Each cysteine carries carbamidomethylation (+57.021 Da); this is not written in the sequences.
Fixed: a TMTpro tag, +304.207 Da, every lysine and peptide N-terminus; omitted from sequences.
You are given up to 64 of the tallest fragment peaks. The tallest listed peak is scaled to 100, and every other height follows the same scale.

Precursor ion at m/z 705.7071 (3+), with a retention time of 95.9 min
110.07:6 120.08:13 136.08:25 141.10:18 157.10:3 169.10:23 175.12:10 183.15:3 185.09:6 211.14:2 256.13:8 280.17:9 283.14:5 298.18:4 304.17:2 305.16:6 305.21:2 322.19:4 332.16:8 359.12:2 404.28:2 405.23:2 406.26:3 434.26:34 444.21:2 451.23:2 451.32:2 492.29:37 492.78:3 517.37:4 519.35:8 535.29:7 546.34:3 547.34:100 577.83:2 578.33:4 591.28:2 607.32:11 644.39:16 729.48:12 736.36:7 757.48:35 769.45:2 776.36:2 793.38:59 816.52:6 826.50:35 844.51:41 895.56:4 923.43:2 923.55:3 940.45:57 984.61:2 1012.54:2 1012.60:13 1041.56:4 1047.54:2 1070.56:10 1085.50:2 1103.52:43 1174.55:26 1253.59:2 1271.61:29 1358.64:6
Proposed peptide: ELPLSPAYFGEDGIFR
Conf.: secure, 99%
Modified residues: only the fixed ones; Elemental formula: C93[13C]7H148N20[15N]2O28; Precursor mass error: -0.7 ppm; Intensity explained: 91%; Backbone bonds with an ion: 14 of 15; Protein match: Pre-B-cell leukemia transcription factor-interacting protein 1 (Pbxip1, A2VD12); Location: 626-641; Measured neutral mass: 2114.099 Da
Annotated peaks: 120.08: Imm-F, 136.08: Imm-Y, 141.10: internal-PA-CO, 157.10: internal-SP-CO, 169.10: internal-PA, 175.12: y1+, 183.15: internal-LP-CO, 185.09: internal-SP, 211.14: internal-LP, 256.13: internal-SPA, 280.17: internal-PLS-H2O, 298.18: internal-PLS, 304.17: y5++, 305.16: y2-NH3+, 305.21: whole tag, 322.19: y2+, 332.16: internal-PAY, 359.12: internal-GEDG, 406.26: a1+, 434.26: b1+, 492.29: y4+, 519.35: a2+, 547.34: b2+, 607.32: y5+, 644.39: b3+, 729.48: a4+, 736.36: y6+, 757.48: b4+, 776.36: y7-NH3+, 793.38: y7+, 816.52: a5+, 826.50: b5-H2O+, 844.51: b5+, 923.43: y8-NH3+, 923.55: b6-H2O+, 940.45: y8+, 984.61: a7+, 1012.60: b7+, 1085.50: y9-H2O+, 1103.52: y9+, 1174.55: y10+, 1253.59: y11-H2O+, 1271.61: y11+, 1358.64: y12+

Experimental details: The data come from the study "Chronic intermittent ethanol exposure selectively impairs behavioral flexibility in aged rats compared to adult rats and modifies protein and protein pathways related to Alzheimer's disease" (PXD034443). Derived from Rattus norvegicus. Experimental condition: material: hippocampus; time: aged (70 weeks old at start); tmt mix: ethanol gavage and water gavage rats; fraction: 3. Proteins were cut into peptides with trypsin. Instrument = Q Exactive HF.